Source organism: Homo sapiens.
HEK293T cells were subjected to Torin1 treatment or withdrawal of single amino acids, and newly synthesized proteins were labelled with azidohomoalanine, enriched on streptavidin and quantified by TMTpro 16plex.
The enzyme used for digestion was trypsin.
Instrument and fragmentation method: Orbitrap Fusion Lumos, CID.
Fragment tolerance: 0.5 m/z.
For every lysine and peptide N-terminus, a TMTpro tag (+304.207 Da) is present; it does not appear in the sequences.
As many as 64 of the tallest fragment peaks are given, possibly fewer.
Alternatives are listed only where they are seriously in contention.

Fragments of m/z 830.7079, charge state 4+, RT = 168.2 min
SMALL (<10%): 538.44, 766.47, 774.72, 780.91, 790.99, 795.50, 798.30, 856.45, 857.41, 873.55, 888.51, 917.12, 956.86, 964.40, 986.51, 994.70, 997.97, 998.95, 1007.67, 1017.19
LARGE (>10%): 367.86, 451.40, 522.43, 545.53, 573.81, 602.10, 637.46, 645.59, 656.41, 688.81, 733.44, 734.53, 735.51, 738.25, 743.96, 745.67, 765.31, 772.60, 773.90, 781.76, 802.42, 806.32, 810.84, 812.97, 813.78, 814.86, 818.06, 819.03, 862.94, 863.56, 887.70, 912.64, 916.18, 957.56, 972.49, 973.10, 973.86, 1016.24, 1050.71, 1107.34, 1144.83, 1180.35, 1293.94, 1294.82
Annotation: 451.40 y1, 522.43 y2, 637.46 y3, 734.53 y4, 367.86 y4(2+), 545.53 y8(2+), 602.10 y9(2+), 645.59 y10(2+), 745.67 y12(2+), 773.90 y13(2+), 887.70 b13(2+), 916.18 b14(2+), 972.49 b15(2+), 1016.24 b16(2+), 1144.83 b19(2+), 1180.35 b20(2+), 1293.94 b22(2+), 1107.34 b18-H2O(2+), 735.51 y4 iso1
Proposed peptides:
1) PFTNLESAFYSIVGLSSLGAQVPDAK, probability 90%
Theoretical neutral mass: 3318.7997 Da; Precursor mass error: +0.8 ppm; Backbone bonds with an ion: 12 of 25; Protein: Dolichyl-diphosphooligosaccharide--protein glycosyltransferase subunit 2 (RPN2, P04844); Taxon: Homo sapiens; Measured neutral mass: 3318.802 Da; Order taken from the database: P1-V13, Q21-V22